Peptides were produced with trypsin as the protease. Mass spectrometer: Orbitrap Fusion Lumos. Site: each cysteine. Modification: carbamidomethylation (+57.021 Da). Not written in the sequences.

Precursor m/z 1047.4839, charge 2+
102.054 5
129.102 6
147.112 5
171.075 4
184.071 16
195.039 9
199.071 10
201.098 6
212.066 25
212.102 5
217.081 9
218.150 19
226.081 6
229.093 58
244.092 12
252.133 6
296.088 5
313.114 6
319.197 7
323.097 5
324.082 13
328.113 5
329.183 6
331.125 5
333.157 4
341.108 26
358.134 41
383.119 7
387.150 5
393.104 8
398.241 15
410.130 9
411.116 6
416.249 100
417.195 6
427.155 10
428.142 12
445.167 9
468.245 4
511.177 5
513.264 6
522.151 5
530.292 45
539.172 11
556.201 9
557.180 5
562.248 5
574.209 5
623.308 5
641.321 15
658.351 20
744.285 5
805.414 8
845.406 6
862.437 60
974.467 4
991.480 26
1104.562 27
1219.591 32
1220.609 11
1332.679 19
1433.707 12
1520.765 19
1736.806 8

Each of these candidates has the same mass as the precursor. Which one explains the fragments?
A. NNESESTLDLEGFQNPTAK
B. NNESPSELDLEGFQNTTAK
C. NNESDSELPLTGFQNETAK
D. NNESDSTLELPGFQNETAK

Option A. A count of matched b and y ions gives 17 for A, 7 for B, 7 for C and 9 for D.

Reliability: almost certain
Peaks accounted for: 416.249 = y(4) | 862.437 = y(8) | 229.093 = b(2) | 530.292 = y(5) | 358.134 = b(3) | 1219.591 = y(11) | 1104.562 = y(10) | 341.108 = b(3)-NH3 | 991.480 = y(9) | 212.066 = b(2)-NH3 | 658.351 = y(6) | 1332.679 = y(12) | 218.150 = y(2) | 1520.765 = y(14) | 641.321 = y(6)-NH3 | 398.241 = y(4)-H2O | 244.092 = int(NE) | 428.142 = b(4)-NH3 | 199.071 = int(ES-H2O) | 427.155 = b(4)-H2O | 217.081 = int(ES) | 445.167 = b(4) | 556.201 = b(5)-H2O | 805.414 = y(7) | 319.197 = y(3) | 513.264 = y(5)-NH3 | 417.195 = int(STLD) | 201.098 = a(2) | 129.102 = y(1)-H2O | 845.406 = y(8)-NH3 | 313.114 = int(NES-H2O) | 226.081 = int(NE-H2O) | 212.102 = int(NP) | 147.112 = y(1) | 557.180 = b(5)-NH3 | 102.054 = imm. E | 331.125 = int(NES) | 744.285 = b(7)-H2O | 574.209 = b(5) | 333.157 = int(GFQ) | 974.467 = y(9)-NH3